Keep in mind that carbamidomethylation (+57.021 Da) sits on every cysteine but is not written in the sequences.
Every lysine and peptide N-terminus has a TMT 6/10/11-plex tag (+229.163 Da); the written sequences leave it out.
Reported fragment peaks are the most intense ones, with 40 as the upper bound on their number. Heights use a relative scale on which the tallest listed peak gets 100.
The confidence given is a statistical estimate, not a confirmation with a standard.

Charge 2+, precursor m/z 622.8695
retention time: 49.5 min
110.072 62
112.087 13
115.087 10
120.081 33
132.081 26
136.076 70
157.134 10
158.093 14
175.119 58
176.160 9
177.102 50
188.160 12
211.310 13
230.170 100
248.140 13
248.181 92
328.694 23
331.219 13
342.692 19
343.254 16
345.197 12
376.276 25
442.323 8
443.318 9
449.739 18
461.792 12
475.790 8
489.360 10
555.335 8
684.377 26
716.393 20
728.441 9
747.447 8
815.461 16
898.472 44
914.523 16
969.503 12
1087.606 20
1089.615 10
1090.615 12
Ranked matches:
  TWAAGVVVGR, probability 99%
Mods: only the fixed ones
Formula: C54[13C]4H94N15[15N]O14
Calculated monoisotopic mass: 1243.7240 Da
Share of listed intensity explained: 27%
Cleavages seen: 6 of 9
Precursor neutral mass: 1243.724 Da
Order not fixed by the main ion series: A3-G5, V8-G9
Assigned peaks: {"112.087": "imm R-NH3", "158.093": "y_1-NH3", "175.119": "y_1", "230.170": "tag ion", "331.219": "b_1", "716.393": "b_5", "728.441": "y_8", "815.461": "b_6", "914.523": "b_7"}

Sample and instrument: Biological source: Synechococcus elongatus PCC 7942 = FACHB-805. Sample details: strain: PCC 7942. Protein cleavage by trypsin. Measured on Q Exactive HF.